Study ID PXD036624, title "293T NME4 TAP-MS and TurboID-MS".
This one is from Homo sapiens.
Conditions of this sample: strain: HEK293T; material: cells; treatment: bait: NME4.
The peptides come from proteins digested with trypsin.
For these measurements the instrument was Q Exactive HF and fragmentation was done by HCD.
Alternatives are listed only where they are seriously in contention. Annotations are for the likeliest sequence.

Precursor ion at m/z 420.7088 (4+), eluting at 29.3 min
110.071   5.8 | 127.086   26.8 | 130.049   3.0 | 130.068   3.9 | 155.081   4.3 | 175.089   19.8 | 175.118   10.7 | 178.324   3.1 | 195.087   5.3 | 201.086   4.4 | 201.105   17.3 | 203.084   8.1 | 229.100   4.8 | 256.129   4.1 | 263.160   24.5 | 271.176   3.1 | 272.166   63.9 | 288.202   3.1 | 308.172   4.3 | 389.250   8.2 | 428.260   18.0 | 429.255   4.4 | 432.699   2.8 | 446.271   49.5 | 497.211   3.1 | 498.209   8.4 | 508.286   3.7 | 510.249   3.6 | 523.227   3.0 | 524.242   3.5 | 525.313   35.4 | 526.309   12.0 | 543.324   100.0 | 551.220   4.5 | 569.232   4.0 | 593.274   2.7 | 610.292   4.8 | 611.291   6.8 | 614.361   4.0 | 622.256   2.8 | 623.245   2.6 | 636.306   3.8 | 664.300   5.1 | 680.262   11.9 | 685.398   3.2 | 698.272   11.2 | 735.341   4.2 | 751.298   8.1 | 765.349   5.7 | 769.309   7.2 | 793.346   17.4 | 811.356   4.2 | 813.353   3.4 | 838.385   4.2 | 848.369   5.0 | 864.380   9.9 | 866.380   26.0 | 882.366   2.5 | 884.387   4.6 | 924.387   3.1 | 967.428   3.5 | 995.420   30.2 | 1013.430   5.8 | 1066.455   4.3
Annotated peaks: y_1 +R (175.118); y_2 +I (288.202); y_3 +T (389.250); y_4 +G (446.271); y_5 +P (543.324); y_5++ (272.166); y_6 +A (614.361); y_7 +A (685.398); b_2 +AM (203.084); b_5 +IGH (510.249); b_6 +T (611.291); b_8 +DS (813.353); b_9 +A (884.387); b_10 +E[Dehydrated] (995.420); b_11 +A (1066.455); y_2-NH3 (271.176); y_4-H2O (428.260); y_5-H2O (525.313); y_5-H2O++ (263.160); b_9-H2O (866.380); a_2 (175.089); a_10 (967.428); int(PG-CO) (127.086); int(PG) (155.081); int(GH) (195.087); int(PGT) (256.129); int(IGH) (308.172); H immonium (110.071)
Likeliest peptide: AMIGHTDSAE[Dehydrated]AAPGTIR (45%) or AMIGHTD[Dehydrated]SAEAAPGTIR (20%) or AMIGHTDS[Dehydrated]AEAAPGTIR (15%) or AMIGHT[Dehydrated]DSAEAAPGTIR (10%)
Localization is not certain.
Observed mass: 1678.806 Da